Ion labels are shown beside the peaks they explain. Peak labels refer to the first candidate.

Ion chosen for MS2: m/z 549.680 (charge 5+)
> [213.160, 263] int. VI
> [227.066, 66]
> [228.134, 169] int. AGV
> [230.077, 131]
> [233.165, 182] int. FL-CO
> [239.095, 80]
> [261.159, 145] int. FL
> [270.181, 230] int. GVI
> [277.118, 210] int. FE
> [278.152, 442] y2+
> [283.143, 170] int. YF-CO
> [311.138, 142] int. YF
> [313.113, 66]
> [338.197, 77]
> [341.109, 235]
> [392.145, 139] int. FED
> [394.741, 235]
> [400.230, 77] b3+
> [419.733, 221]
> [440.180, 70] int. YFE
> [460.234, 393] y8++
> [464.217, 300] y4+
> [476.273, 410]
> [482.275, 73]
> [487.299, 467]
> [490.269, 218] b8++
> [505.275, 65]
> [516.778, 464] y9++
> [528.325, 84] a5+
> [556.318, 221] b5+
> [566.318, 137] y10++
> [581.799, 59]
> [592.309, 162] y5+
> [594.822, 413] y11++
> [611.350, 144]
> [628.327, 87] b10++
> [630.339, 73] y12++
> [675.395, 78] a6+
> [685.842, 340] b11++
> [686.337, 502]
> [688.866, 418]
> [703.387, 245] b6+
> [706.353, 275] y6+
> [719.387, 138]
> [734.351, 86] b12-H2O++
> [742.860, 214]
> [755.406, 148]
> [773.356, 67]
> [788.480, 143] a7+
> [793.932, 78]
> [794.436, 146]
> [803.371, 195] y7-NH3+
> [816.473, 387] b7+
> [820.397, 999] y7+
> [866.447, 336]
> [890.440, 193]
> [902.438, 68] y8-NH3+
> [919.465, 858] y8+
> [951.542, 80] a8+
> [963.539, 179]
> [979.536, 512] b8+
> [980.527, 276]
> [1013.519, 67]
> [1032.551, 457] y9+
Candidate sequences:
* RKDGVFLYFEDN[Deamidated]AGVIVNNKGEMK (70%)
* RKDGVFLYFEDNAGVIVNNKGEMK selected as M+1 (25%)
Either deamidation, or the instrument picked a heavier isotope.
Neutral mass: 2743.364 Da

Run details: The sample under study is from Homo sapiens. Sample conditions: material: cultured cells; fraction: HILIC fraction 14. enzyme=trypsin. Fragment ions were generated by HCD.